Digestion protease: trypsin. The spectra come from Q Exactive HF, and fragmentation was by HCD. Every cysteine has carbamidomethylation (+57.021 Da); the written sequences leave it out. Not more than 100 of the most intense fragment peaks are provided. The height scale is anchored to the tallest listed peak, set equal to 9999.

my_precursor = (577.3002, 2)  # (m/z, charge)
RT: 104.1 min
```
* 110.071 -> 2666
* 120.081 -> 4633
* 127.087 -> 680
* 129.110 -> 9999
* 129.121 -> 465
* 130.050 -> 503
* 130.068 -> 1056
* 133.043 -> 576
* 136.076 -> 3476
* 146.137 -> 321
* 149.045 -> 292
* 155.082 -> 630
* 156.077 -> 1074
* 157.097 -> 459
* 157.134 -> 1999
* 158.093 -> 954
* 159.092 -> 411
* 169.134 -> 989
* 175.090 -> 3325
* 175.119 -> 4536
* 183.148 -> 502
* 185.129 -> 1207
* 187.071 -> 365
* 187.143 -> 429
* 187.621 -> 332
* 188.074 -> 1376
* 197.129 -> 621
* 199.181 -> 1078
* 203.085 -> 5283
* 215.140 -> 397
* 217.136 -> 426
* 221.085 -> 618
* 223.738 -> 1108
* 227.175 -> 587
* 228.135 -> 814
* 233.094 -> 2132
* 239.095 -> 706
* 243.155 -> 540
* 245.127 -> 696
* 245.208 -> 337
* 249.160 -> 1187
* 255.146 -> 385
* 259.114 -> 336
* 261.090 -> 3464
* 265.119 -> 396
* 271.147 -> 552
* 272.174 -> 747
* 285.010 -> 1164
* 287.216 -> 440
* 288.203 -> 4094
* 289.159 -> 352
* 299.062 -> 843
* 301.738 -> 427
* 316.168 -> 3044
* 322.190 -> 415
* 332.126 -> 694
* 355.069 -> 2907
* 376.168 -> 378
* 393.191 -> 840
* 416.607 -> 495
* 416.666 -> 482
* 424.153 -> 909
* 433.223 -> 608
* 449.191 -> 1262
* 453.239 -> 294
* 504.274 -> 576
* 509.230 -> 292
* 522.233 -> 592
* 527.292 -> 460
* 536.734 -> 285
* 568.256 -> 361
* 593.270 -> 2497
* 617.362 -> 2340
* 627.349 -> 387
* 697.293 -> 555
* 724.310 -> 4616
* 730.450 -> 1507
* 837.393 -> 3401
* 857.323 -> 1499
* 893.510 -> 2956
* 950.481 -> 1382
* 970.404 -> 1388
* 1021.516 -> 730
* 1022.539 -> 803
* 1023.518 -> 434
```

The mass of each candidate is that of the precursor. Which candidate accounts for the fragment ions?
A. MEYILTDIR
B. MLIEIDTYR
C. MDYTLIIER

Answer A: MEYILTDIR. b and y ions that find a matching peak: 8 for A, 2 for B and 2 for C.

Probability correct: 0.99
Peak identities:
175.119 y1
288.203 y2
136.076 Imm-Y
261.090 b2
893.510 y7
617.362 y5
233.094 a2
730.450 y6
158.093 y1-NH3
424.153 b3
504.274 y4
Probable co-eluting peptide: MALLMAEMSR (2+), giving b2 203.085, b3 316.168, y3 393.191, y4 522.233, y5 593.270, y6 724.310, y7 837.393, y8 950.481, y9 1021.516